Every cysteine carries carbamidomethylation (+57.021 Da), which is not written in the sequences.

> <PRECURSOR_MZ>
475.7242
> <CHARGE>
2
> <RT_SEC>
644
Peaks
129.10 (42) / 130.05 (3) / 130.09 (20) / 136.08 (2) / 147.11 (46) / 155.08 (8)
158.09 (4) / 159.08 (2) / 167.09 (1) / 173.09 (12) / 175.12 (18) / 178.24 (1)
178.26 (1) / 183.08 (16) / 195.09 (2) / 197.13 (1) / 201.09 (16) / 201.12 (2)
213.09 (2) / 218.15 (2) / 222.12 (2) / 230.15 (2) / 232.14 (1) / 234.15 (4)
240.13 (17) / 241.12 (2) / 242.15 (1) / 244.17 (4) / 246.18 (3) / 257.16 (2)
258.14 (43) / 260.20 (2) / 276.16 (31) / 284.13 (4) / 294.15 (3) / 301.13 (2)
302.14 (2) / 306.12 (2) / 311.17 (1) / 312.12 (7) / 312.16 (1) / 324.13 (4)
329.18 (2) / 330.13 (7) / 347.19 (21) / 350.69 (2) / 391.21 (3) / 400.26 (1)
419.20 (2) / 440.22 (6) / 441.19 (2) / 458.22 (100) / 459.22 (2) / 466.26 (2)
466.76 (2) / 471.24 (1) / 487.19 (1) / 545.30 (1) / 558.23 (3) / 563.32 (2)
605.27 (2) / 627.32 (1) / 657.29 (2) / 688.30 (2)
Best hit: GEHYAVM(+15.99)K
Confidence: near certain, 99%
Calculated mass: 949.4328 Da; Precursor mass error: +1.2 ppm; Explained intensity: 26%; Cleavages seen: 5 of 7; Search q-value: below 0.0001; Residues whose order the peaks leave open: G1-H3
Annotation: 129.10: y1-H2O+, 130.09: y1-NH3+, 136.08: imm. Y, 147.11: y1+, 159.08: a2+, 294.15: y2+, 306.12: b3-H2O+, 324.13: b3+, 400.26: y4-CH4SO+, 487.19: b4+, 558.23: b5+, 563.32: y5-CH4SO+, 627.32: y5+, 657.29: b6+

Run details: The sample analysed here came from Moorella thermoacetica ATCC 39073. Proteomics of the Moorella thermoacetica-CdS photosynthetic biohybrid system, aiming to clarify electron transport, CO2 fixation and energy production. Sample details: strain: ATCC 39073. The protease here was trypsin. Instrument: Orbitrap Fusion Lumos; fragmentation: HCD.